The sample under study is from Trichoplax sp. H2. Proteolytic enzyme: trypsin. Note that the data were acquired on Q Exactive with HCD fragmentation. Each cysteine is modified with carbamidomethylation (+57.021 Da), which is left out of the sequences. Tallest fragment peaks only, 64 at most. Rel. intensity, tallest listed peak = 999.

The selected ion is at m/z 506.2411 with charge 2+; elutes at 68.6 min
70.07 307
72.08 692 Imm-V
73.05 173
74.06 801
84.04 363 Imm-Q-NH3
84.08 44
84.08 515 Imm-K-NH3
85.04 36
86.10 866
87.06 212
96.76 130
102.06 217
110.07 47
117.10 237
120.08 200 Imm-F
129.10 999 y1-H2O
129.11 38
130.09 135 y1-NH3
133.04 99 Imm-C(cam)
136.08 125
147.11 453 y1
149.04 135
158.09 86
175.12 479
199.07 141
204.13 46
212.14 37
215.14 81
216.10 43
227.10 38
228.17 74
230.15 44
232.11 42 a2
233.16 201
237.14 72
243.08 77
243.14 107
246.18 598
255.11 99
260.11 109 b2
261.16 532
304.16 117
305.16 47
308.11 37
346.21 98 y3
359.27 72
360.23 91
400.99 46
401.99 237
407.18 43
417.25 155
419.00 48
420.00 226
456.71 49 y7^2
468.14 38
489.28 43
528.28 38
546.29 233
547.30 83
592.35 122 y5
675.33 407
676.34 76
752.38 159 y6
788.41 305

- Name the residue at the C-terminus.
  K, lysine.

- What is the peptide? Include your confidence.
  VCCFVAQK, probability 98%

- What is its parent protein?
  Caspase 3 (TRIADDRAFT_27764, B3S1J3, Trichoplax adhaerens), residues 186 to 193.

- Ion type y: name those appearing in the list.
  y1, y3, y5, y6 and y7.

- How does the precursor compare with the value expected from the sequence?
  The calculated m/z is 506.2412, so the error is -0.1 ppm.